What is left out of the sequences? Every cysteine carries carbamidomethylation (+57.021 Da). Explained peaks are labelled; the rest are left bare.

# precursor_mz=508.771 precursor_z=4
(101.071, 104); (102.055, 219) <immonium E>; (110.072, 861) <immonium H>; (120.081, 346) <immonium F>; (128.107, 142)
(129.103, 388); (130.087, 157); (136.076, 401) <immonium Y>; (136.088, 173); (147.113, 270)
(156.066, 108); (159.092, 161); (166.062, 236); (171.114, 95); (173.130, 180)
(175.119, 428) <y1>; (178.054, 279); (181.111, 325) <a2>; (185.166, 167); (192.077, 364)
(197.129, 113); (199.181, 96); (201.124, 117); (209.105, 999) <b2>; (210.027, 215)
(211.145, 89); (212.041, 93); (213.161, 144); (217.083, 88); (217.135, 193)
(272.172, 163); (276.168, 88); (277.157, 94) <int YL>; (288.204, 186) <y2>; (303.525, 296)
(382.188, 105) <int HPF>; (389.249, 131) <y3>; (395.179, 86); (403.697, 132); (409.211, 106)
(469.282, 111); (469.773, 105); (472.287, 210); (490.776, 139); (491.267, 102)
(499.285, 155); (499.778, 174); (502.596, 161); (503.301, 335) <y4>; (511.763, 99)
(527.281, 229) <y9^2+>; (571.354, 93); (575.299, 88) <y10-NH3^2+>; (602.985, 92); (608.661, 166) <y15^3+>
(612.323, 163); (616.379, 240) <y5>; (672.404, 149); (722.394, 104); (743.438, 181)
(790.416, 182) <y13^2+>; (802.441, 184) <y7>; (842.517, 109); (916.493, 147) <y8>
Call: AHPFHYLIHNGEINTLR 0.99
Share of listed intensity explained: 45%
Bond coverage: 10 of 16

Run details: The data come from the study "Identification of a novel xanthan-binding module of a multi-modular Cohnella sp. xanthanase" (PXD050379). Origin (species): Cohnella sp. Sample conditions: strain: 56 VKM B-36720; genome: JAZDQE000000000; material: culture supernatant (secretome); extract: in-gel tryptic digest. The peptides result from digestion with trypsin. Which instrument and fragmentation? Q Exactive HF and HCD.